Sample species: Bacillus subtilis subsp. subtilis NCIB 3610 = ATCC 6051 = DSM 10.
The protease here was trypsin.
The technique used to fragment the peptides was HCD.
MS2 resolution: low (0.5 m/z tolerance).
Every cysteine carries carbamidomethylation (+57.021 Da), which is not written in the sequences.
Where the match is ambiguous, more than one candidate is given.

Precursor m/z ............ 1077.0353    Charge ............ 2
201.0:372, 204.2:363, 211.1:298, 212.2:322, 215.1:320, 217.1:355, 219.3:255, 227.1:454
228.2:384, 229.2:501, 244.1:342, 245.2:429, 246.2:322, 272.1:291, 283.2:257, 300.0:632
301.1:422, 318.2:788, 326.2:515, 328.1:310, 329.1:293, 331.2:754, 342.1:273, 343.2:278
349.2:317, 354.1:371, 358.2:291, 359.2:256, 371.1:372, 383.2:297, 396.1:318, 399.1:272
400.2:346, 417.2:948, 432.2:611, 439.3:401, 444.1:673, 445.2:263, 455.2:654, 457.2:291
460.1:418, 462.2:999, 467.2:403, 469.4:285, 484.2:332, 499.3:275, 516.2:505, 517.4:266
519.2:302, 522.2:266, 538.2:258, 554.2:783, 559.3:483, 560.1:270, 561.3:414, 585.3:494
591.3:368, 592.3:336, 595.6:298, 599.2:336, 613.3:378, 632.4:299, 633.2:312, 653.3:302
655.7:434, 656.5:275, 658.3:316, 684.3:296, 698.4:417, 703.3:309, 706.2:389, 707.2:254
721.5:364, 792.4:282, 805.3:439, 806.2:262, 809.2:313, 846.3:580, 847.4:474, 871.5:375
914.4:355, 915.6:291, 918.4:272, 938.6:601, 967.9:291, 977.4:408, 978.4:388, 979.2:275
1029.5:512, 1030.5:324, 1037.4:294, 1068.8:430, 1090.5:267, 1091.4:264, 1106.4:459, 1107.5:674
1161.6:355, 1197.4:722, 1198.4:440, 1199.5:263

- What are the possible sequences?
  GYKLEDVLEEMGMVVEGVR - 99%

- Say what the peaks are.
  331.2 -> y3, 349.2 -> b3, 460.1 -> y4, 462.2 -> b4, 559.3 -> y5, 591.3 -> b5, 658.3 -> y6, 706.2 -> b6, 805.3 -> b7, 806.2 -> b7 M+1, 846.3 -> y8 or y15 2+, 918.4 -> b8, 977.4 -> y9, 1106.4 -> y10

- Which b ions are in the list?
  b3, b4, b5, b6, b7 and b8.

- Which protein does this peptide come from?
  Glycerol-3-phosphate dehydrogenase [NAD(P)+] (gpsA, P46919), residues 267 to 285.